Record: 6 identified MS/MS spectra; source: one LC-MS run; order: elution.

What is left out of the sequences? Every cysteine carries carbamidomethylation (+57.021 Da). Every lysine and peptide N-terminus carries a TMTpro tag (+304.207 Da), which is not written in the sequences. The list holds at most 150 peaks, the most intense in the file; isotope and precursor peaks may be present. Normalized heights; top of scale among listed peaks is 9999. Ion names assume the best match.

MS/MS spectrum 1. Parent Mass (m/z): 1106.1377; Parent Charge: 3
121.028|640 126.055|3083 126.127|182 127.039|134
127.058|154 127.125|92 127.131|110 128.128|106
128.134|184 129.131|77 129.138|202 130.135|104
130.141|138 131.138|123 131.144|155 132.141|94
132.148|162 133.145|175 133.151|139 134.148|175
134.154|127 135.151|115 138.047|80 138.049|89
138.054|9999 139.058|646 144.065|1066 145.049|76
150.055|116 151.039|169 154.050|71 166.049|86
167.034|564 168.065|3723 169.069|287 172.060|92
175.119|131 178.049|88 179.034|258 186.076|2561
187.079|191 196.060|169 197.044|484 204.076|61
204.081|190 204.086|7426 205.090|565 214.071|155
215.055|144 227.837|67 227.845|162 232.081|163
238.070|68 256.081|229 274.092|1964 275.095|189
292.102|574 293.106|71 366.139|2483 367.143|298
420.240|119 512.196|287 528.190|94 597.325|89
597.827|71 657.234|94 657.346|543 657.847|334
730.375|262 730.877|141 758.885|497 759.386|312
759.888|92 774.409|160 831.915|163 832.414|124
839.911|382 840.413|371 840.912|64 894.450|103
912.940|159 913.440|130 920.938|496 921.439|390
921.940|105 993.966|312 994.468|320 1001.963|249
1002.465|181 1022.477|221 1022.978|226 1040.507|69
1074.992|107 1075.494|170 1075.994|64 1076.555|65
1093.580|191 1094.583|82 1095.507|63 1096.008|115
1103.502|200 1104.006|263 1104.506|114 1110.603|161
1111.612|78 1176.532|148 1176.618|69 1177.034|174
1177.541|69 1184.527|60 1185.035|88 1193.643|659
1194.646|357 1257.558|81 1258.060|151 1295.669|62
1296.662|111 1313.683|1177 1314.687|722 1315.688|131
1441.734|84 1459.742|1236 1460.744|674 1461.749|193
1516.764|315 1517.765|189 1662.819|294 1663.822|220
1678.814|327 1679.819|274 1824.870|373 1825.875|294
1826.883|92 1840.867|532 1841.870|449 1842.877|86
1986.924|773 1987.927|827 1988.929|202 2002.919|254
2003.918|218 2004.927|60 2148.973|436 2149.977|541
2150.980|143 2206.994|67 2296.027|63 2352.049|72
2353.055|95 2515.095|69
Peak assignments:
175.119,y1 +R
420.240,b1 +D
138.054,ox HexNAc fragment
144.065,ox HexNAc fragment
168.065,ox HexNAc-2H2O
186.076,ox HexNAc-H2O
204.086,ox HexNAc
274.092,ox NeuAc-H2O
292.102,ox NeuAc
366.139,ox HexHexNAc
512.196,ox HexHexNAcFuc
657.346,Y1 2+
730.375,Y1+Fuc 2+
758.885,Y2 2+
831.915,Y2+Fuc 2+
839.911,Y3 2+
920.938,Y4 2+
1001.963,Y5 2+
1110.603,Y0
1313.683,Y1
1459.742,Y1+Fuc
1516.764,Y2
1662.819,Y2+Fuc
1678.814,Y3
1840.867,Y4
2002.919,Y5
126.127,reporter
127.125,reporter
127.131,reporter
128.128,reporter
128.134,reporter
129.131,reporter
129.138,reporter
130.135,reporter
130.141,reporter
131.138,reporter
131.144,reporter
132.141,reporter
132.148,reporter
133.145,reporter
133.151,reporter
134.148,reporter
134.154,reporter
135.151,reporter
139.058,ox HexNAc fragment iso1
169.069,ox HexNAc-2H2O iso1
187.079,ox HexNAc-H2O iso1
205.090,ox HexNAc iso1
275.095,ox NeuAc-H2O iso1
293.106,ox NeuAc iso1
367.143,ox HexHexNAc iso1
657.847,Y1 2+ iso1
730.877,Y1+Fuc 2+ iso1
759.386,Y2 2+ iso1
759.888,Y2 2+ iso2
832.414,Y2+Fuc 2+ iso1
840.413,Y3 2+ iso1
840.912,Y3 2+ iso2
921.439,Y4 2+ iso1
921.940,Y4 2+ iso2
1002.465,Y5 2+ iso1
1111.612,Y0 iso1
1314.687,Y1 iso1
1315.688,Y1 iso2
1460.744,Y1+Fuc iso1
1461.749,Y1+Fuc iso2
1517.765,Y2 iso1
1663.822,Y2+Fuc iso1
1679.819,Y3 iso1
1841.870,Y4 iso1
1842.877,Y4 iso2
2003.918,Y5 iso1
2004.927,Y5 iso2
Candidate: DNTTVTR carrying about 2206 Da of N-glycan of unsettled composition
Estimated confidence: 90%

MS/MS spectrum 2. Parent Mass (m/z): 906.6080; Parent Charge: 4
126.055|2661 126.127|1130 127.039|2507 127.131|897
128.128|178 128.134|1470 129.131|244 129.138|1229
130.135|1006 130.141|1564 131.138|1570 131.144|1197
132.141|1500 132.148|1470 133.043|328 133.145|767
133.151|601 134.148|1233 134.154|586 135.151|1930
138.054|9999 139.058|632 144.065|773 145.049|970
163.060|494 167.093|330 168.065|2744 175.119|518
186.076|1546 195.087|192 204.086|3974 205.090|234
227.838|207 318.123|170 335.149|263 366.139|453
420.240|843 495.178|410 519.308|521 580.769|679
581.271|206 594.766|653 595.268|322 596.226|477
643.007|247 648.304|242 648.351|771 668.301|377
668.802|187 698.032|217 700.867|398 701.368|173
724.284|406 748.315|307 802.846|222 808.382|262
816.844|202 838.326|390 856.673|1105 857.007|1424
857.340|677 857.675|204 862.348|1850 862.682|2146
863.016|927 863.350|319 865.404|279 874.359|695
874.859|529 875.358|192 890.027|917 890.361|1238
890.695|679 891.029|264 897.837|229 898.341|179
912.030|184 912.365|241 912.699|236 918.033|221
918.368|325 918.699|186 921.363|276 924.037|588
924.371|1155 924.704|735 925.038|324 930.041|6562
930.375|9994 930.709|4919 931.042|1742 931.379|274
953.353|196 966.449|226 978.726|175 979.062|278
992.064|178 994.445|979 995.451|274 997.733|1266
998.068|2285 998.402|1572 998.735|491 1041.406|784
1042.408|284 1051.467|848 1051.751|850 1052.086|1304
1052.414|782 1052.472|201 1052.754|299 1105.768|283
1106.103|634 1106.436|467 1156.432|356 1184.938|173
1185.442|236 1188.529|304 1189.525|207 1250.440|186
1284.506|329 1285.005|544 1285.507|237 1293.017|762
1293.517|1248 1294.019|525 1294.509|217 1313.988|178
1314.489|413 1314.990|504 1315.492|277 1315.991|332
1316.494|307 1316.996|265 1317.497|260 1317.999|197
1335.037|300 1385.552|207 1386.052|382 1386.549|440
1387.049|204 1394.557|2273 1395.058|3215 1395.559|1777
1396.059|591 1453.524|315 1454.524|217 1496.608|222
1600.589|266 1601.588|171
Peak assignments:
175.119,y1 +R
335.149,y2 +C
495.178,y3 +C
596.226,y4 +T
724.284,y5 +Q
838.326,y6 +N
953.353,y7 +D
1250.440,y9 +CH
420.240,b1 +D
519.308,b2 +V
648.351,b3 +E
808.382,b4 +C
865.404,b5 +G
994.445,b6 +E
1051.467,b7 +G
1188.529,b8 +H
594.766,b8 2+
668.301,b9 2+ +F
748.315,b10 2+ +C
816.844,b11 2+ +H
874.359,b12 2+ +D
318.123,y2-NH3
966.449,a6
138.054,ox HexNAc fragment
144.065,ox HexNAc fragment
168.065,ox HexNAc-2H2O
186.076,ox HexNAc-H2O
204.086,ox HexNAc
366.139,ox HexHexNAc
862.348,Y0 3+
930.041,Y1 3+
978.726,Y1+Fuc 3+
997.733,Y2 3+
1051.751,Y3 3+
1105.768,Y4 3+
1293.017,Y0 2+
1394.557,Y1 2+
167.093,int GH-CO
195.087,int GH
133.043,immonium C(cam)
126.127,reporter
127.131,reporter
128.128,reporter
128.134,reporter
129.131,reporter
129.138,reporter
130.135,reporter
130.141,reporter
131.138,reporter
131.144,reporter
132.141,reporter
132.148,reporter
133.145,reporter
133.151,reporter
134.148,reporter
134.154,reporter
135.151,reporter
139.058,ox HexNAc fragment iso1
205.090,ox HexNAc iso1
595.268,b8 2+ iso1
668.802,b9 2+ iso1
862.682,Y0 3+ iso1
863.016,Y0 3+ iso2
863.350,Y0 3+ iso3
874.859,b12 2+ iso1
875.358,b12 2+ iso2
930.375,Y1 3+ iso1
930.709,Y1 3+ iso2
931.042,Y1 3+ iso3
979.062,Y1+Fuc 3+ iso1
995.451,b6 iso1
998.068,Y2 3+ iso1
998.402,Y2 3+ iso2
998.735,Y2 3+ iso3
1052.086,Y3 3+ iso1
1052.414,Y3 3+ iso2
1052.754,Y3 3+ iso3
1106.103,Y4 3+ iso1
1106.436,Y4 3+ iso2
1189.525,b8 iso1
1293.517,Y0 2+ iso1
1294.019,Y0 2+ iso2
1395.058,Y1 2+ iso1
1395.559,Y1 2+ iso2
1396.059,Y1 2+ iso3
Candidate: DVECGEGHFCHDN[Glycan:HexNAc2Hex3Fuc1]QTCCR
Estimated confidence: 90%
Elemental formula: C135[13C]7H220N34[15N]2O66S4 | Error: +0.1 ppm | Matched intensity: 77% | Cleavages seen: 17 of 17 | Source protein: Progranulin (GRN, P28799) | Location: 518-535 | Species: Homo sapiens

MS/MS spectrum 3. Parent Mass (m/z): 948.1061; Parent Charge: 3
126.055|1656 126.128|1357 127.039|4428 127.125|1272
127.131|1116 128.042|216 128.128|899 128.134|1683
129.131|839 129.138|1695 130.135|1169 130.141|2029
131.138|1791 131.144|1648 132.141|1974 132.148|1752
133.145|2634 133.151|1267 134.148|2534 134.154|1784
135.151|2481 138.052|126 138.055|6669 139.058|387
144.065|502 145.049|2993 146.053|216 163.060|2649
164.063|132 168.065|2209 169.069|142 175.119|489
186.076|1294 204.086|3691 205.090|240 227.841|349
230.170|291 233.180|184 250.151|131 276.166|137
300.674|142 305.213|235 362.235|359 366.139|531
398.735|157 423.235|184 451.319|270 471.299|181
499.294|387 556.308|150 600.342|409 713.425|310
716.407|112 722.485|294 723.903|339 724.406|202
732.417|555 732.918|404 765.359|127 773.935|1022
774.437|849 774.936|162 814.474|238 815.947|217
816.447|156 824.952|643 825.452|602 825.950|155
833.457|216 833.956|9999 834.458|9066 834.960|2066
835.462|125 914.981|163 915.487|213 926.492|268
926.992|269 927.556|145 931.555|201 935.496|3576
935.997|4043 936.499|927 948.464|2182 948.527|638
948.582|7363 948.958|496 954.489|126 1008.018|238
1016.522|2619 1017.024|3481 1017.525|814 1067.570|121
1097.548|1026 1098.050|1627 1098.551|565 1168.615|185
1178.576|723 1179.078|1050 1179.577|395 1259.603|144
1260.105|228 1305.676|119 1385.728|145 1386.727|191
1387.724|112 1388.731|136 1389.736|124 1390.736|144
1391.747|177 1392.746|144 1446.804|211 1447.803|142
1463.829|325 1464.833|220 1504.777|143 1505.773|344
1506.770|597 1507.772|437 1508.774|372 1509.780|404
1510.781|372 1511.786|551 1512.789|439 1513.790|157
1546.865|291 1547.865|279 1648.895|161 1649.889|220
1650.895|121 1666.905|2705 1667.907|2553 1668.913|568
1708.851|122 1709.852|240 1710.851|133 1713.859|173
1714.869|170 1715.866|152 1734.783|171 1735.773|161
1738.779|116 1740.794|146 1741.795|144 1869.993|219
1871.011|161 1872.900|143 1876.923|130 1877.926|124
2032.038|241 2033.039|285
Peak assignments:
175.119,y1 +R
276.166,y2 +T
423.235,y3 +F
362.235,b1 +G
499.294,b2 +H
250.151,b2 2+
600.342,b3 +T
300.674,b3 2+
713.425,b4 +L
814.474,b5 +T
927.556,b6 +L
398.735,b5-H2O 2+
471.299,a2
138.055,ox HexNAc fragment
144.065,ox HexNAc fragment
168.065,ox HexNAc-2H2O
186.076,ox HexNAc-H2O
204.086,ox HexNAc
366.139,ox HexHexNAc
556.308,Y1 3+
732.417,Y0 2+
833.956,Y1 2+
935.496,Y2 2+
1016.522,Y3 2+
1097.548,Y4 2+
1178.576,Y5 2+
1463.829,Y0
1666.905,Y1
1869.993,Y2
2032.038,Y3
305.213,tag ion
126.128,reporter
127.125,reporter
127.131,reporter
128.128,reporter
128.134,reporter
129.131,reporter
129.138,reporter
130.135,reporter
130.141,reporter
131.138,reporter
131.144,reporter
132.141,reporter
132.148,reporter
133.145,reporter
133.151,reporter
134.148,reporter
134.154,reporter
135.151,reporter
139.058,ox HexNAc fragment iso1
169.069,ox HexNAc-2H2O iso1
205.090,ox HexNAc iso1
732.918,Y0 2+ iso1
834.458,Y1 2+ iso1
834.960,Y1 2+ iso2
835.462,Y1 2+ iso3
935.997,Y2 2+ iso1
936.499,Y2 2+ iso2
1017.024,Y3 2+ iso1
1017.525,Y3 2+ iso2
1098.050,Y4 2+ iso1
1098.551,Y4 2+ iso2
1179.078,Y5 2+ iso1
1179.577,Y5 2+ iso2
1464.833,Y0 iso1
1667.907,Y1 iso1
1668.913,Y1 iso2
1871.011,Y2 iso1
2033.039,Y3 iso1
Candidate: GHTLTLN[Glycan:HexNAc2Hex6]FTR
Estimated confidence: 90%
Elemental formula: C111[13C]7H193N19[15N]2O58 | Error: -0.3 ppm | Matched intensity: 71% | Cleavages seen: 9 of 9 | Source protein: Lysosome-associated membrane glycoprotein 1 (LAMP1, P11279) | Location: 97-106 | Species: Homo sapiens

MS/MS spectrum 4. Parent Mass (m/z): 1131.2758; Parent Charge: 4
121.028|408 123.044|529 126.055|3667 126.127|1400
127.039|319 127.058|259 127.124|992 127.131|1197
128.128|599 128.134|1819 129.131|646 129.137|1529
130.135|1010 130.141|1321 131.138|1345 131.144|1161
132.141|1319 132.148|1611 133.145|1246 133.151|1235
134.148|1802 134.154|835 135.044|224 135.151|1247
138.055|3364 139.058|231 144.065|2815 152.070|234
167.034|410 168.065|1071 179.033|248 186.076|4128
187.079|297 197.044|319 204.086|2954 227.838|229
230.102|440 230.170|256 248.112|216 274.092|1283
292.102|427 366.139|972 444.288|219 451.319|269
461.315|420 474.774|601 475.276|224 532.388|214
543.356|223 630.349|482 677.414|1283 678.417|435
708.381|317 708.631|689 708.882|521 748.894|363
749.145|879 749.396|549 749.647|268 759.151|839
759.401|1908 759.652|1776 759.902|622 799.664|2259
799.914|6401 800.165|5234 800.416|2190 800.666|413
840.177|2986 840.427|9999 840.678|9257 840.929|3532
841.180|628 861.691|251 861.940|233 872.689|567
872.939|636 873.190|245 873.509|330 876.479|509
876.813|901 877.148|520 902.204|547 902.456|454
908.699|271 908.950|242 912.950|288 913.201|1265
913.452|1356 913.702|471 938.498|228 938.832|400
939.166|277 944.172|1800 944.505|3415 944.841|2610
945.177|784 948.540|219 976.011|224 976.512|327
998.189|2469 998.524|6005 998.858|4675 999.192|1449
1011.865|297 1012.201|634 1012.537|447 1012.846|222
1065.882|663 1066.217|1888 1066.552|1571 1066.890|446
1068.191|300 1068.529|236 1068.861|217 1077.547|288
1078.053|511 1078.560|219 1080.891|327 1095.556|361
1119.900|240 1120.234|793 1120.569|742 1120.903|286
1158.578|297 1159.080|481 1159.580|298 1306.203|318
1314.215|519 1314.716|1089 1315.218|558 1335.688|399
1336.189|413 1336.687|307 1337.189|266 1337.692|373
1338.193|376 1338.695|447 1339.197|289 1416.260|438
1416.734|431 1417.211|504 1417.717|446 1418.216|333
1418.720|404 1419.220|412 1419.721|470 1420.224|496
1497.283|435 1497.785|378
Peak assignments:
451.319,y1 +K
677.414,y3 +PE
948.540,y5 +RD
474.774,y5 2+
630.349,y8 2+ +VPD
461.315,b1 +R
873.509,b5
976.011,b15 2+
543.356,b2-NH3
532.388,a2
138.055,ox HexNAc fragment
144.065,ox HexNAc fragment
168.065,ox HexNAc-2H2O
186.076,ox HexNAc-H2O
204.086,ox HexNAc
274.092,ox NeuAc-H2O
292.102,ox NeuAc
366.139,ox HexHexNAc
708.381,Y1 4+
876.479,Y0 3+
944.172,Y1 3+
1314.215,Y0 2+
126.127,reporter
127.124,reporter
127.131,reporter
128.128,reporter
128.134,reporter
129.131,reporter
129.137,reporter
130.135,reporter
130.141,reporter
131.138,reporter
131.144,reporter
132.141,reporter
132.148,reporter
133.145,reporter
133.151,reporter
134.148,reporter
134.154,reporter
135.151,reporter
139.058,ox HexNAc fragment iso1
187.079,ox HexNAc-H2O iso1
475.276,y5 2+ iso1
678.417,y3 iso1
708.631,Y1 4+ iso1
708.882,Y1 4+ iso2
876.813,Y0 3+ iso1
877.148,Y0 3+ iso2
944.505,Y1 3+ iso1
944.841,Y1 3+ iso2
945.177,Y1 3+ iso3
976.512,b15 2+ iso1
1314.716,Y0 2+ iso1
1315.218,Y0 2+ iso2
Candidate: RVPSEAPPTEVPDRDPEK with O-linked sugar of composition HexNAc2Hex2NeuAc4 (+1894.646 Da); the site is not settled
Estimated confidence: 90%

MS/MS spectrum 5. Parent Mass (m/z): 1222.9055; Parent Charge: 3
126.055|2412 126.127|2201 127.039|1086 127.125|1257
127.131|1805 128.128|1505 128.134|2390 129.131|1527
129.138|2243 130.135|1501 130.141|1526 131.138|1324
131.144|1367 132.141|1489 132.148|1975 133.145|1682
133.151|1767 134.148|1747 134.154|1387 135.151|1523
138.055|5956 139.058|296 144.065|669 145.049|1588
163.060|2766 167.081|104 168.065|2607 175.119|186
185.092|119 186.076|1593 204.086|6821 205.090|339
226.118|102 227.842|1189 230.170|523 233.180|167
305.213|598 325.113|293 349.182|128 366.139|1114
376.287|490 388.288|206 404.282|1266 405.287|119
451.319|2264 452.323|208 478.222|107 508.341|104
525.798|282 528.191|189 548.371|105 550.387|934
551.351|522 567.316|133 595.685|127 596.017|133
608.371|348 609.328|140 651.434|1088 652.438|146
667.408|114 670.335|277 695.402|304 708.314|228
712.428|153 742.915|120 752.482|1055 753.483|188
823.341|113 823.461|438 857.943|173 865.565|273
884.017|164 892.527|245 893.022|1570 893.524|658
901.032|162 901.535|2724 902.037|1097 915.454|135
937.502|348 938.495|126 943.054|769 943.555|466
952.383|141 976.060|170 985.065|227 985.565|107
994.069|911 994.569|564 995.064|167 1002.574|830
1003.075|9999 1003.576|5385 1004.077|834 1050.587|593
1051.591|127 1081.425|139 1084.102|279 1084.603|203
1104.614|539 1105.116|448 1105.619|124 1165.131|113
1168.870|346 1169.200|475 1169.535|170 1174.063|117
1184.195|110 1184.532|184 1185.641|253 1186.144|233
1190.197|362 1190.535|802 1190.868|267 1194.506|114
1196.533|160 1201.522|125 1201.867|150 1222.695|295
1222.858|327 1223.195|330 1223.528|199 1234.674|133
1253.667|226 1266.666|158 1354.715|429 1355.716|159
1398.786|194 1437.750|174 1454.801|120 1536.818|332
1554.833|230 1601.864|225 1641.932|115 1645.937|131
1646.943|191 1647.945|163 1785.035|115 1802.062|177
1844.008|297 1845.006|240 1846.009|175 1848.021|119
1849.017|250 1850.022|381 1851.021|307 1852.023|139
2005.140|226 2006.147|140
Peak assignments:
451.319,y1 +K
550.387,y2 +V
651.434,y3 +T
752.482,y4 +T
865.565,y5 +L
1398.786,y10
404.282,b1 +V
551.351,b2 +F
608.371,b3 +G
695.402,b4 +S
823.461,b5 +Q
937.502,b6 +N
1050.587,b7 +L
1234.674,b9-H2O
376.287,a1
667.408,a4
138.055,ox HexNAc fragment
144.065,ox HexNAc fragment
168.065,ox HexNAc-2H2O
186.076,ox HexNAc-H2O
204.086,ox HexNAc
366.139,ox HexHexNAc
528.191,ox Hex2HexNAc
901.535,Y0 2+
1003.075,Y1 2+
1104.614,Y2 2+
1185.641,Y3 2+
1266.666,Y4 2+
1802.062,Y0
2005.140,Y1
305.213,tag ion
126.127,reporter
127.125,reporter
127.131,reporter
128.128,reporter
128.134,reporter
129.131,reporter
129.138,reporter
130.135,reporter
130.141,reporter
131.138,reporter
131.144,reporter
132.141,reporter
132.148,reporter
133.145,reporter
133.151,reporter
134.148,reporter
134.154,reporter
135.151,reporter
139.058,ox HexNAc fragment iso1
205.090,ox HexNAc iso1
405.287,b1 iso1
452.323,y1 iso1
652.438,y3 iso1
753.483,y4 iso1
902.037,Y0 2+ iso1
1003.576,Y1 2+ iso1
1004.077,Y1 2+ iso2
1051.591,b7 iso1
1105.116,Y2 2+ iso1
1105.619,Y2 2+ iso2
1186.144,Y3 2+ iso1
2006.147,Y1 iso1
Candidate: VFGSQN[Glycan:HexNAc2Hex9]LTTVK
Estimated confidence: 90%
Elemental formula: C139[13C]14H254N18[15N]4O78 | Error: +0.3 ppm | Matched intensity: 73% | Cleavages seen: 10 of 10 | Source protein: Hypoxia up-regulated protein 1 (HYOU1, Q9Y4L1) | Location: 510-520 | Species: Homo sapiens

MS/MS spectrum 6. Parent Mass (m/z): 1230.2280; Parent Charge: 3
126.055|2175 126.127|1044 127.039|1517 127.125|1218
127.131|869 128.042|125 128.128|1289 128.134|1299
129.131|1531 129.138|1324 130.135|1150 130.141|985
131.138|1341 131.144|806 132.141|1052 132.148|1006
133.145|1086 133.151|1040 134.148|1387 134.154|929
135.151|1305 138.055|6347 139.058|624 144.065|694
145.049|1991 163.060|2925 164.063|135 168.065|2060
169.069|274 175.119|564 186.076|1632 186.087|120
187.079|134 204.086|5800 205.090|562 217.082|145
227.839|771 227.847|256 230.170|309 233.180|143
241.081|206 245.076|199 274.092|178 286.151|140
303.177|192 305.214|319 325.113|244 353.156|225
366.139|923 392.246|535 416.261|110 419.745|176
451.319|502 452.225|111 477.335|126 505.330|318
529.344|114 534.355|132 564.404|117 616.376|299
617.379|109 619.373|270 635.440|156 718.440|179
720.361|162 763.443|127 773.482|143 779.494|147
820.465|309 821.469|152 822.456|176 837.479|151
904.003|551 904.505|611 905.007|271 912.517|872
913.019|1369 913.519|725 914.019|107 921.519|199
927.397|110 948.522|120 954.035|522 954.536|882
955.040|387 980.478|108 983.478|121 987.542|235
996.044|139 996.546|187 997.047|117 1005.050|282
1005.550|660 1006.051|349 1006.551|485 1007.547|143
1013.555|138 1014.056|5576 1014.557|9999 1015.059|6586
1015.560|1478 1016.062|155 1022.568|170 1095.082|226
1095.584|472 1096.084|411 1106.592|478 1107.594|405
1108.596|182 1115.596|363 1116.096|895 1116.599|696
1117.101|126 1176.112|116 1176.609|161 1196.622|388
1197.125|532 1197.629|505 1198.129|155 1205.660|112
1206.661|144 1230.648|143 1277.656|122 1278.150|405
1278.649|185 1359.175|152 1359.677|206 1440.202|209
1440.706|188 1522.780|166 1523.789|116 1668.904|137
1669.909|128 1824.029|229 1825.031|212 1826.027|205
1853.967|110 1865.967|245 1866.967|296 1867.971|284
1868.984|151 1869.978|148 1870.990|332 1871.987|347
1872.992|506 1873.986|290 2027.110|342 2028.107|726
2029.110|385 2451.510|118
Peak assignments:
175.119,y1 +R
303.177,y2 +Q
416.261,y3 +I
529.344,y4 +L
616.376,y5 +S
763.443,y6 +F
820.465,y7 +G
948.522,y8 +Q
1005.550,y9 +G
1106.592,y10 +T
1205.660,y11 +V
392.246,b1 +S
505.330,b2 +I
619.373,b3 +N
718.440,b4 +V
286.151,y2-NH3
987.542,b7-NH3
477.335,a2
138.055,ox HexNAc fragment
144.065,ox HexNAc fragment
168.065,ox HexNAc-2H2O
186.076,ox HexNAc-H2O
204.086,ox HexNAc
366.139,ox HexHexNAc
912.517,Y0 2+
1014.056,Y1 2+
1115.596,Y2 2+
1196.622,Y3 2+
1824.029,Y0
2027.110,Y1
186.087,int GQ
305.214,tag ion
126.127,reporter
127.125,reporter
127.131,reporter
128.128,reporter
128.134,reporter
129.131,reporter
129.138,reporter
130.135,reporter
130.141,reporter
131.138,reporter
131.144,reporter
132.141,reporter
132.148,reporter
133.145,reporter
133.151,reporter
134.148,reporter
134.154,reporter
135.151,reporter
139.058,ox HexNAc fragment iso1
169.069,ox HexNAc-2H2O iso1
187.079,ox HexNAc-H2O iso1
205.090,ox HexNAc iso1
617.379,y5 iso1
821.469,y7 iso1
913.019,Y0 2+ iso1
913.519,Y0 2+ iso2
914.019,Y0 2+ iso3
1006.551,y9 iso1
1007.547,y9 iso2
1014.557,Y1 2+ iso1
1015.059,Y1 2+ iso2
1015.560,Y1 2+ iso3
1107.594,y10 iso1
1108.596,y10 iso2
1116.096,Y2 2+ iso1
1116.599,Y2 2+ iso2
1117.101,Y2 2+ iso3
1197.125,Y3 2+ iso1
1197.629,Y3 2+ iso2
1198.129,Y3 2+ iso3
1206.661,y11 iso1
1825.031,Y0 iso1
1826.027,Y0 iso2
2028.107,Y1 iso1
2029.110,Y1 iso2
Candidate: SIN[Glycan:HexNAc2Hex9]VTGQGFSLIQR
Estimated confidence: 90%
Elemental formula: C144[13C]7H251N23[15N]2O79 | Error: +1.5 ppm | Matched intensity: 76% | Cleavages seen: 13 of 13 | Source protein: Plexin-B2 (PLXNB2, O15031) | Location: 1000-1013 | Species: Homo sapiens

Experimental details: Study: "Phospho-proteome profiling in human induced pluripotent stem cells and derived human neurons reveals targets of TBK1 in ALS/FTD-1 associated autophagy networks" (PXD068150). The specimen is from Homo sapiens. Experimental condition: method: TMTpro 18-plex, Orbitrap HCD MS2. For digestion, trypsin was used. Fragmented by HCD.